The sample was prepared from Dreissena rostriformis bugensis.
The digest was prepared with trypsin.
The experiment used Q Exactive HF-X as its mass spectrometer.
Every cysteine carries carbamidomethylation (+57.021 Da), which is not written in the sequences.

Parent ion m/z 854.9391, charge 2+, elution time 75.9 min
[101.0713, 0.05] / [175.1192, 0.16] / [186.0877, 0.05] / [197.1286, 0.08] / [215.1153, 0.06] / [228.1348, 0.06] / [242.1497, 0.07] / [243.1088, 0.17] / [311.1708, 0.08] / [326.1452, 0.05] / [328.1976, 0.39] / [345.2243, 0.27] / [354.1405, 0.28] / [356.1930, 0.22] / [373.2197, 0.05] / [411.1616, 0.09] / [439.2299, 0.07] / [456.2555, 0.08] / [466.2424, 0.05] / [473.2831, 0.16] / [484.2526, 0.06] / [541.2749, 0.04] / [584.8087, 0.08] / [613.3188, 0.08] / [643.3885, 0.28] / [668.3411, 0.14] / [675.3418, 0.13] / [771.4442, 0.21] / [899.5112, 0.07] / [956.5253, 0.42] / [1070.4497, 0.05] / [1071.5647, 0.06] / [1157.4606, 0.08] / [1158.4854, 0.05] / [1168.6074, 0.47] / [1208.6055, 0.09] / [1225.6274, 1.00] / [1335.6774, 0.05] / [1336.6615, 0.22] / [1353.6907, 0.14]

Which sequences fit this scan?
#1 GAGGLQGPDGQQGLQGLR (0.99)

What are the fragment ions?
1225.63 = y12, 1168.61 = y11, 956.53 = y9, 328.20 = y3-NH3, 643.39 = y6, 345.22 = y3, 356.19 = b5, 1336.66 = y13-NH3, 771.44 = y7, 243.11 = b4, 175.12 = y1, 473.28 = y4, 1353.69 = y13, 668.34 = y13-H2O++, 1208.61 = y12-NH3, 456.26 = y4-NH3, 584.81 = y11++, 613.32 = y12++, 899.51 = y8, 242.15 = internal-LQ, 228.13 = internal-GGL, 484.25 = b6, 1071.56 = y10, 215.12 = a4, 466.24 = b6-H2O, 1335.68 = y13-H2O, 101.07 = a2, 186.09 = b3, 541.27 = b7

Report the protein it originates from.
Fibrillar collagen NC1 domain-containing protein (DPMN_080192, A0A9D3YQE2, Dreissena polymorpha), residues 69 to 86.

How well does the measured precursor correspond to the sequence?
Calculated m/z 854.9399 implies an error of -0.9 ppm.

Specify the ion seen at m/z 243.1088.
The signal at m/z 243.1088 is annotated b4: the first 4 residues (GAGG), charge 1+.